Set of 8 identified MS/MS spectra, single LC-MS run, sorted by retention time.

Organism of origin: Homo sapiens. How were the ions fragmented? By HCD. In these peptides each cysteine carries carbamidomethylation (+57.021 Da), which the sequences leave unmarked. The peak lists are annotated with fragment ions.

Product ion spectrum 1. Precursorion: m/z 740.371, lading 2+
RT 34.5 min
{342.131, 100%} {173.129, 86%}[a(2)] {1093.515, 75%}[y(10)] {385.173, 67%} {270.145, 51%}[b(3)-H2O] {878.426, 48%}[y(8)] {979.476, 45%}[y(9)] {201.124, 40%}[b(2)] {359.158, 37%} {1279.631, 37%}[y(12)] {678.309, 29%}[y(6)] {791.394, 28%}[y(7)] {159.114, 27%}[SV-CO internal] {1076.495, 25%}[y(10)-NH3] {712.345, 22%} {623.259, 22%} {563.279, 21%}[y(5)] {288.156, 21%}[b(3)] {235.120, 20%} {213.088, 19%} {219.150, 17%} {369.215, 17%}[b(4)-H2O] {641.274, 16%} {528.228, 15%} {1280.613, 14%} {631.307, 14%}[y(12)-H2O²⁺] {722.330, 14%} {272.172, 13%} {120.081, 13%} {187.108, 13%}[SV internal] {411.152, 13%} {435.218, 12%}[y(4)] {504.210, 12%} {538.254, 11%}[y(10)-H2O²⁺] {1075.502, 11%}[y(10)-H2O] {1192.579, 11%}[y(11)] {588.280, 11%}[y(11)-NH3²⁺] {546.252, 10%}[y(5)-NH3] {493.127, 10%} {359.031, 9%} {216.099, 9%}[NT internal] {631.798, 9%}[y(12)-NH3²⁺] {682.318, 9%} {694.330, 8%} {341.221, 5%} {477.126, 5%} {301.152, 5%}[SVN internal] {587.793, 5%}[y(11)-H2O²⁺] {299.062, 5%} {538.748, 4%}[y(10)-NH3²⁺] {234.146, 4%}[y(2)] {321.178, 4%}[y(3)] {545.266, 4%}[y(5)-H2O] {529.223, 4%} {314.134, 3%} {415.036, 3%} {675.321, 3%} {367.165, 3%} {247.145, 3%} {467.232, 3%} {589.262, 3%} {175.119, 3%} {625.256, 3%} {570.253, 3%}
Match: SISVNTSLDQNSSK - confident
Stretches of unproven order: S1-I2, S13-K14

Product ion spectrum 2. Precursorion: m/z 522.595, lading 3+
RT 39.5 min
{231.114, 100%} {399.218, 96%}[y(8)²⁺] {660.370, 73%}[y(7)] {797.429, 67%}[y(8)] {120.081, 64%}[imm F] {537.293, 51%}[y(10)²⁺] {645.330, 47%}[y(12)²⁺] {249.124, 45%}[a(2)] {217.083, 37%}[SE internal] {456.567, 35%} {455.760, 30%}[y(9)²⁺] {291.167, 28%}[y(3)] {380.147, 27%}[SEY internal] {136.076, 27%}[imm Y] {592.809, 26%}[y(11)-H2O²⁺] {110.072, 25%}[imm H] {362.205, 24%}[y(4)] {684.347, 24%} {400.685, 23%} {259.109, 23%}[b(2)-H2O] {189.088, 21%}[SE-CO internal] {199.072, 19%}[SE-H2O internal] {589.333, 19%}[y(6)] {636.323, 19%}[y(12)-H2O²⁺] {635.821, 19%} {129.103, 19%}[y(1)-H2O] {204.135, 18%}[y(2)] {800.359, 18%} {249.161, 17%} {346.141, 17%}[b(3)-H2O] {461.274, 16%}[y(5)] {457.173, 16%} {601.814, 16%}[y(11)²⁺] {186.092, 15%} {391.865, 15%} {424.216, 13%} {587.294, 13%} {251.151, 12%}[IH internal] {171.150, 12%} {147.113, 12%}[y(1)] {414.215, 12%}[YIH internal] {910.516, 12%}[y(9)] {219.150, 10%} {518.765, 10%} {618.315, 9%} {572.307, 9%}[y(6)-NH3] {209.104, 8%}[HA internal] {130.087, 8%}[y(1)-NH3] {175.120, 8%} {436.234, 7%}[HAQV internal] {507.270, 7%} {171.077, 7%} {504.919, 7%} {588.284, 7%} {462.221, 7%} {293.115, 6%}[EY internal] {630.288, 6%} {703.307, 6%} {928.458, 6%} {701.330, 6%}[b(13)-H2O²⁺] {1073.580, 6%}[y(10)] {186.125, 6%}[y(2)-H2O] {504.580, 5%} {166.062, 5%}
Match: EFSEYIHAQVASGK - confident
Stretches of unproven order: E1-F2

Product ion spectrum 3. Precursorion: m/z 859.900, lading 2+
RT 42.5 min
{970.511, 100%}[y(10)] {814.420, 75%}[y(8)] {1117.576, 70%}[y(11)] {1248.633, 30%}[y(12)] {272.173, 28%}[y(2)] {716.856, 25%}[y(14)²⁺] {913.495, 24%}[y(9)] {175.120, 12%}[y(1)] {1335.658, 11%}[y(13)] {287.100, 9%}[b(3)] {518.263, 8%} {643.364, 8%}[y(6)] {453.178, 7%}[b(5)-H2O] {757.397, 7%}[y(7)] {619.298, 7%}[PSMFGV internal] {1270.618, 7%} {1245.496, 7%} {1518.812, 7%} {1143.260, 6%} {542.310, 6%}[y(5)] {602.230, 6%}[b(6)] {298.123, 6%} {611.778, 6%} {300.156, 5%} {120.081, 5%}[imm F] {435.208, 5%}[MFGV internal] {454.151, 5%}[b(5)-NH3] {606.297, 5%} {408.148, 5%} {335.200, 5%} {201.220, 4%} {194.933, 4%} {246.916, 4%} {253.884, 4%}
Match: N(deam)GNPSMFGVGNTAAQPR - probable; NGN(deam)PSMFGVGNTAAQPR - unlikely
Localization is not certain.
Stretches of unproven order: N1-N3, A13-Q15

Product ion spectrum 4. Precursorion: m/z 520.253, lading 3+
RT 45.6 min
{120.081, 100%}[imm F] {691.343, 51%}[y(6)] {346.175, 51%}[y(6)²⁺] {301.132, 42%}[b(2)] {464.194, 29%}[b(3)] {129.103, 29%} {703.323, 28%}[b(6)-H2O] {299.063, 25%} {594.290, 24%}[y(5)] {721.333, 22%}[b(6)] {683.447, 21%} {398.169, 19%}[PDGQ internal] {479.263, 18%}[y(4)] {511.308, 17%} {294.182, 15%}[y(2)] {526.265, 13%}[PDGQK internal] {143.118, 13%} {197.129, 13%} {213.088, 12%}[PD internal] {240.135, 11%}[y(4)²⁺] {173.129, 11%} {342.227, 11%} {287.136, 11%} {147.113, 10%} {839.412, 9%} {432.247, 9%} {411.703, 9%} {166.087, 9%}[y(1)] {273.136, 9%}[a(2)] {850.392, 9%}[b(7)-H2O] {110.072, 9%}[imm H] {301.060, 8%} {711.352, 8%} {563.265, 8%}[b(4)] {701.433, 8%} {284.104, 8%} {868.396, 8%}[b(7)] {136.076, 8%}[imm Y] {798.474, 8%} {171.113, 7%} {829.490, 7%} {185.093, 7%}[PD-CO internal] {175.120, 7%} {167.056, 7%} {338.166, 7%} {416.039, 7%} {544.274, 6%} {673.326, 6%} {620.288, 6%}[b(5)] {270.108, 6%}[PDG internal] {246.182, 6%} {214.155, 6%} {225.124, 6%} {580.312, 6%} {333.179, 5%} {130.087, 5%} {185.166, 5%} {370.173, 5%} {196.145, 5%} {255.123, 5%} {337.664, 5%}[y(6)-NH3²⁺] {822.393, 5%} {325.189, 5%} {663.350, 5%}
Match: YHYVGTFPDGQKF - confident
Stretches of unproven order: Y1-H2, G10-Q11

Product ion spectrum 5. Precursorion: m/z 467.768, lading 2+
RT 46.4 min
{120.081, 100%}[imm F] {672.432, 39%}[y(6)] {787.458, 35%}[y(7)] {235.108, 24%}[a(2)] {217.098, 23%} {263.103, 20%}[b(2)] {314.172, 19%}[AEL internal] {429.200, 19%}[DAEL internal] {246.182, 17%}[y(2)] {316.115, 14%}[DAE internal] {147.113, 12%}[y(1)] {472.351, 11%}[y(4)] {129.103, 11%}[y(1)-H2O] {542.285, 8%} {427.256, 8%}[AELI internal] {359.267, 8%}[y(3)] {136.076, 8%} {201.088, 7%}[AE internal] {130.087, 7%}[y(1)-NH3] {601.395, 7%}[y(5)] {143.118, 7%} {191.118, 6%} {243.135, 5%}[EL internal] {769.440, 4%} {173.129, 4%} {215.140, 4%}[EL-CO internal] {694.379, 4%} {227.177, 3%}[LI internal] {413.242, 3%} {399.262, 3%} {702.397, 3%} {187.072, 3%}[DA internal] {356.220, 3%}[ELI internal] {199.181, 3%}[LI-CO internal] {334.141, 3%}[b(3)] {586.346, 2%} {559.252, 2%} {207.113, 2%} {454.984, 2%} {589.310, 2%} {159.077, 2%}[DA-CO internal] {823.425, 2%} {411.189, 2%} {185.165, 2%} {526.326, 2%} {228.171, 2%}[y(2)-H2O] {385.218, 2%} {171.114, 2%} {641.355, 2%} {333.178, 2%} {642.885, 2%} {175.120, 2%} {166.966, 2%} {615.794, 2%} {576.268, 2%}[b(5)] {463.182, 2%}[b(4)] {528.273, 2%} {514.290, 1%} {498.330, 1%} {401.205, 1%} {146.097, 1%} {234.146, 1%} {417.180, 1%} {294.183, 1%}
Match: FDAELIVK - confident
Stretches of unproven order: none

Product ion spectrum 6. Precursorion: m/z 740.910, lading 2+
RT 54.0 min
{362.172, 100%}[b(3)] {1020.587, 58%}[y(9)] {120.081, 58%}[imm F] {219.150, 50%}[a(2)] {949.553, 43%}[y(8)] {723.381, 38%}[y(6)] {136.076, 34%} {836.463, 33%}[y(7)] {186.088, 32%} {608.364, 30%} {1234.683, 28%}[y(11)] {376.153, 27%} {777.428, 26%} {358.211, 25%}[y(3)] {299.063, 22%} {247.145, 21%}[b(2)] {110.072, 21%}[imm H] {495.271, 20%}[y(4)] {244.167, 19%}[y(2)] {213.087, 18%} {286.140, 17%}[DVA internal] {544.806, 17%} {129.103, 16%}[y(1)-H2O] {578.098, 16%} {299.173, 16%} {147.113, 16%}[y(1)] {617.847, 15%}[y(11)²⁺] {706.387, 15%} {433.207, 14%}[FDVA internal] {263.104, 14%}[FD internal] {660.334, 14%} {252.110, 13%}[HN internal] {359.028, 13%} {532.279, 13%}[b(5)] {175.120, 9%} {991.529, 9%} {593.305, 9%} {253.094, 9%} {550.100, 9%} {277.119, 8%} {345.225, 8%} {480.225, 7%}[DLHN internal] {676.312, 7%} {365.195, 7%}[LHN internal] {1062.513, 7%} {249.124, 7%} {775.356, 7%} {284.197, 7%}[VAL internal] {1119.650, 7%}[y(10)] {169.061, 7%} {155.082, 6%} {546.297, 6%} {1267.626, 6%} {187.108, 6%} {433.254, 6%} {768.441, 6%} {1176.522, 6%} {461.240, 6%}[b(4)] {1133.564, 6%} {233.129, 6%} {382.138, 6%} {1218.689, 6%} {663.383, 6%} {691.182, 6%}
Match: VFDVALLDLHNPK - probable
Stretches of unproven order: V1-F2, D8-L9

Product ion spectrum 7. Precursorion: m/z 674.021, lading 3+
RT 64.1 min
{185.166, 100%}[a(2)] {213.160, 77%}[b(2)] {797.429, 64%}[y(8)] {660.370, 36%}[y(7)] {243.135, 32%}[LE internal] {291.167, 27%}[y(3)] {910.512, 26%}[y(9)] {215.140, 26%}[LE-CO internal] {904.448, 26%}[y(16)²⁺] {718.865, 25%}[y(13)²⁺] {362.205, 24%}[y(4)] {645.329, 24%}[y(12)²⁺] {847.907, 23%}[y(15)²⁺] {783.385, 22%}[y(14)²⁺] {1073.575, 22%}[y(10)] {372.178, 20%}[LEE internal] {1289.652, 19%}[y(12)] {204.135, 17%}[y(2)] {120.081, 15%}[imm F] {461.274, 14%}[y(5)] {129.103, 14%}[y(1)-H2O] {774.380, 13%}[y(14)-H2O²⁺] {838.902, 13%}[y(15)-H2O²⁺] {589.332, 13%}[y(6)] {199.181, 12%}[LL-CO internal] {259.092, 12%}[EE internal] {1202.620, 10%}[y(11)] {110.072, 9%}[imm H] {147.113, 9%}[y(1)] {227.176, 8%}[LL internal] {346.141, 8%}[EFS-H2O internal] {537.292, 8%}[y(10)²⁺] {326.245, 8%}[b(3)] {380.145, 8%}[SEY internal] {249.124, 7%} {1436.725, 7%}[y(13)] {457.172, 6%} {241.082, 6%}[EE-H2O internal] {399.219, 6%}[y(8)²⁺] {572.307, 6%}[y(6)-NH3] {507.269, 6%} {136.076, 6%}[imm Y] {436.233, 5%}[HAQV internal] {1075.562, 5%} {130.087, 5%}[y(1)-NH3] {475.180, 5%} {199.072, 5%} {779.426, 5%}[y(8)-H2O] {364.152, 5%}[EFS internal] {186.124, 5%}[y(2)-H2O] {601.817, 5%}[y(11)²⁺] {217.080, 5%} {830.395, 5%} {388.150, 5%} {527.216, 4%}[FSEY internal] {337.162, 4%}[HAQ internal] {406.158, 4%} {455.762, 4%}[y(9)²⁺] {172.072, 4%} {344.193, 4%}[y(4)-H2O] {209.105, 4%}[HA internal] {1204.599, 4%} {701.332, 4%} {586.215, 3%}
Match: VLLEEFSEYIHAQVASGK - confident
Stretches of unproven order: V1-L2

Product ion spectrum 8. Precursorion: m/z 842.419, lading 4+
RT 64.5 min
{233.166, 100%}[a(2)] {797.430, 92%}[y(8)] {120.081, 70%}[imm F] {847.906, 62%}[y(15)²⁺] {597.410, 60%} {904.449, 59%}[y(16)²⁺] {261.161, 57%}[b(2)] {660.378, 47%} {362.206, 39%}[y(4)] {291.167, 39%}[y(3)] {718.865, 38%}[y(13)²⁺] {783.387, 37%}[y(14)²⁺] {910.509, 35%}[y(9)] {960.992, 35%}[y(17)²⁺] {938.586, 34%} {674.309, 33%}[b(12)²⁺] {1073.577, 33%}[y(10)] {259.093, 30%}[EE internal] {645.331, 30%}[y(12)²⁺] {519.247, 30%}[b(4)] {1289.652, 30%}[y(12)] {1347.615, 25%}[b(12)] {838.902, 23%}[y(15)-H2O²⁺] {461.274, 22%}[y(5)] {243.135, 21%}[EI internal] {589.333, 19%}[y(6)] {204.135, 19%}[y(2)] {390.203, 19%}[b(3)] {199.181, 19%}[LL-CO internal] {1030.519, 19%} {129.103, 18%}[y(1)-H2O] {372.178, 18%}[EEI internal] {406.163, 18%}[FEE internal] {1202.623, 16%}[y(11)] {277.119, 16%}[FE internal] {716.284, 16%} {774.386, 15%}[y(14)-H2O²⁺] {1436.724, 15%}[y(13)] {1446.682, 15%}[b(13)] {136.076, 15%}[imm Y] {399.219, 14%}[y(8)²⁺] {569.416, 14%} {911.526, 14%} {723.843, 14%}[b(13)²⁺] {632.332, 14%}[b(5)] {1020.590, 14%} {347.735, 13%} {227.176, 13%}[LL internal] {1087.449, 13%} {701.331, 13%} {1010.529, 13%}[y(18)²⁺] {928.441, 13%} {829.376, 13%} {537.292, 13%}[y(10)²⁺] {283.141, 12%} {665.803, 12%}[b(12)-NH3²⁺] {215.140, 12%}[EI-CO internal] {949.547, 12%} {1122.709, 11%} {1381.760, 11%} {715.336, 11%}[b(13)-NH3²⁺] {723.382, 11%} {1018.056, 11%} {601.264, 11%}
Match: LFEEIDKDGNGEVLLEEFSEYIHAQVASGK - confident
Stretches of unproven order: L1-F2, D6-E12, H23-A24, G29-K30
Probable second peptide in the scan: RIITIPPFLAYGEDGDGKDIPGQASLVFDVALLDLHNPK [z=5] - b(5) 597.41, y(6) 723.38, b(8) 938.59, y(8) 949.55, y(9) 1020.59, b(10) 1122.71, y(12) 1381.76